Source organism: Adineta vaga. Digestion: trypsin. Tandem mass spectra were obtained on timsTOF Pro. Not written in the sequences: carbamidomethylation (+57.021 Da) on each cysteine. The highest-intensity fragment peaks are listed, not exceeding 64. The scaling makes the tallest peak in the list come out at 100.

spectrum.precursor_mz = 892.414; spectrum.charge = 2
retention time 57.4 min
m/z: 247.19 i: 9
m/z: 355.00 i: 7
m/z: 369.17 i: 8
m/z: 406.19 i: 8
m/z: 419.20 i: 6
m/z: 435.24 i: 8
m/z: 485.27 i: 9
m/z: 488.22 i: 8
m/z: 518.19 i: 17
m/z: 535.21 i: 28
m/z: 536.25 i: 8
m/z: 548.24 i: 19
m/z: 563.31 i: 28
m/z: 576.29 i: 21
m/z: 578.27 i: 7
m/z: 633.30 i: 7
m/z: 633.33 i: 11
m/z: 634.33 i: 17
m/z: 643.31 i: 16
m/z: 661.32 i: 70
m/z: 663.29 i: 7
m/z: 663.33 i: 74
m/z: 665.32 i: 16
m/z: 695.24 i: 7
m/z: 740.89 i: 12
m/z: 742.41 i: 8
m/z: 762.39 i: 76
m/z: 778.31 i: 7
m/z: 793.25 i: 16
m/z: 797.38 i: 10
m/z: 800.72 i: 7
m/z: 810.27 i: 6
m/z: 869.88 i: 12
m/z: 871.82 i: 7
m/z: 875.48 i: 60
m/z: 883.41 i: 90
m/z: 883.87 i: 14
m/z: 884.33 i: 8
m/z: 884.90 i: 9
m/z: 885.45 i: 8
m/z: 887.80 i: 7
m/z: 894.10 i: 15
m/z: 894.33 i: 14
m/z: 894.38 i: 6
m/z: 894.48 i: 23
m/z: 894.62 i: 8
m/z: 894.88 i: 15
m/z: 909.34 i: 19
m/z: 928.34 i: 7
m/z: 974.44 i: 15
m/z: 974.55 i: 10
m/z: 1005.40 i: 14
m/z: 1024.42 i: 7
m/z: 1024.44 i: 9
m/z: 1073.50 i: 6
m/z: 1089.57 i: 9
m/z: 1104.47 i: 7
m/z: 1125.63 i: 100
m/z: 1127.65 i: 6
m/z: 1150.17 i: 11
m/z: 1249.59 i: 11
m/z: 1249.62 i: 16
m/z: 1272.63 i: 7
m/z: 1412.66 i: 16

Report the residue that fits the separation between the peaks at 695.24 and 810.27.
For a gap of 115.03, the match is aspartate (D), with residue mass 115.03.

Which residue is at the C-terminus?
Arginine (R)

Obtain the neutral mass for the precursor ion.
1782.813 Da, where the mass equals 2 times (m/z − 1.00728).

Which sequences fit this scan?
QNEYCDVIVSQICR - very strong

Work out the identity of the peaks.
488.22 → int CDVI
518.19 → b4-17
535.21 → b4
576.29 → y4
663.33 → y5
695.24 → b5
762.39 → y6
793.25 → b6-17
810.27 → b6
875.48 → y7
883.41 → precursor-18^2
909.34 → b7
974.55 → y8
1005.40 → b8-17
1089.57 → y9
1104.47 → b9-17
1412.66 → y11

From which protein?
Anti-proliferative protein domain-containing protein (XAT740_LOCUS2638, A0A813SE87, Adineta ricciae), residues 65 to 78 (other genes whose proteins hold it: 1).